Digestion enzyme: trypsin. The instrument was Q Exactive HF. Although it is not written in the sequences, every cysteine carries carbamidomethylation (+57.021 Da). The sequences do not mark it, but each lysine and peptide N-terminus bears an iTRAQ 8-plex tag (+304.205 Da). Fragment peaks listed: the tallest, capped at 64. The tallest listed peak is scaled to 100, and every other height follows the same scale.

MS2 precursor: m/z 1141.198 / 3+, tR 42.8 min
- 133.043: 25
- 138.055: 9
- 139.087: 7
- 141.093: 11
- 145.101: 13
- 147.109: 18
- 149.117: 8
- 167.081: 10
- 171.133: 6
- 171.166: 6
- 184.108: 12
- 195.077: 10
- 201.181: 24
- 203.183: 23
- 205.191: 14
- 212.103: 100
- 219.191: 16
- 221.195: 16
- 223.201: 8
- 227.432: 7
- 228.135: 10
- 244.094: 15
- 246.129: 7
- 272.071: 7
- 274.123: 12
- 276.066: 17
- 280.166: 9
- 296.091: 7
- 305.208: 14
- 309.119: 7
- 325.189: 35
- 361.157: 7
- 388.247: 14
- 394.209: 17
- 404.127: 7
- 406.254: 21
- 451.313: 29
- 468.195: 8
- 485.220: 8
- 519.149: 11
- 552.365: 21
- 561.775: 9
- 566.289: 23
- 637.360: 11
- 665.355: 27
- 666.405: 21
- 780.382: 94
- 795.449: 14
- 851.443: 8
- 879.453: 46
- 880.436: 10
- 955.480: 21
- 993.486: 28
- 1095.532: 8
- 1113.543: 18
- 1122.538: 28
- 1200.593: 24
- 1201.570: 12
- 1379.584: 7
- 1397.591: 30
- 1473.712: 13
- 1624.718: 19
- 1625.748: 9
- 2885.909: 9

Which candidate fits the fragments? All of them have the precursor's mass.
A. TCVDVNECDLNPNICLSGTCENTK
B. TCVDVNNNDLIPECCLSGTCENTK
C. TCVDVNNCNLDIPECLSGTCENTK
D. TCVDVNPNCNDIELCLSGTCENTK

Which one? A, TCVDVNECDLNPNICLSGTCENTK. b and y ions matched: 17 for A, 14 for B, 14 for C and 14 for D.

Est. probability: 99%
Marked peaks: {"451.313": "y1", "552.365": "y2", "666.405": "y3", "795.449": "y4", "955.480": "y5", "1113.543": "y7", "1200.593": "y8", "1473.712": "y10", "406.254": "b1", "566.289": "b2", "665.355": "b3", "780.382": "b4", "879.453": "b5", "993.486": "b6", "1122.538": "b7", "1397.591": "b9", "1624.718": "b11", "325.189": "y3-NH3++", "1095.532": "y7-H2O", "1379.584": "b9-H2O", "637.360": "a3", "184.108": "internal-NP-CO", "212.103": "internal-NP", "228.135": "internal-LN", "274.123": "internal-IC", "519.149": "internal-NECD", "133.043": "C(cam) immonium"}